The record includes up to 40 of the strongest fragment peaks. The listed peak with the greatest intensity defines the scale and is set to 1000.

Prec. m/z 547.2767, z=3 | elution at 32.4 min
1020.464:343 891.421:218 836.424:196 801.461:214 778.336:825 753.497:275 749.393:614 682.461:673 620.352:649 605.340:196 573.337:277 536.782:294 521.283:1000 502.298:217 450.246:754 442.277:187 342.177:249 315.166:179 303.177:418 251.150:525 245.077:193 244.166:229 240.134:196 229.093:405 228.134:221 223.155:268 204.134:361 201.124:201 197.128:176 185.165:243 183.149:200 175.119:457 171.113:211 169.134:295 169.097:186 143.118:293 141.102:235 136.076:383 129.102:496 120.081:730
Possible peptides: {"HLPEDEGIEVAFAGR": 0.99}
Modified residues: none | Bond coverage: 8 of 14 | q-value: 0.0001 | Species: Aliivibrio salmonicida | Precursor neutral mass: 1638.808 Da | Stretches of unproven order: H1-L2, P3-G7, A13-G14
Ion assignments: 120.081: Imm-F | 143.118: internal GI-CO | 171.113: internal GI | 175.119: y1 | 223.155: a2 | 245.077: internal ED | 251.150: b2 | 303.177: y3 | 450.246: y4 | 521.283: y5 | 620.352: y6 | 749.393: y7 | 778.336: b7 | 891.421: b8 | 1020.464: b9

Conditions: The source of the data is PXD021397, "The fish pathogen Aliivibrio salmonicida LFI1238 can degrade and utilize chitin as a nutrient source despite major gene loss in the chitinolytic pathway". The sample originates from Aliivibrio salmonicida LFI1238. Sample conditions: strain: LFI1238; medium: minimal medium with 1% beta-chitin as sole carbon source; time: mid-exponential phase. The proteins underwent trypsin digestion. Setup: Q Exactive, HCD.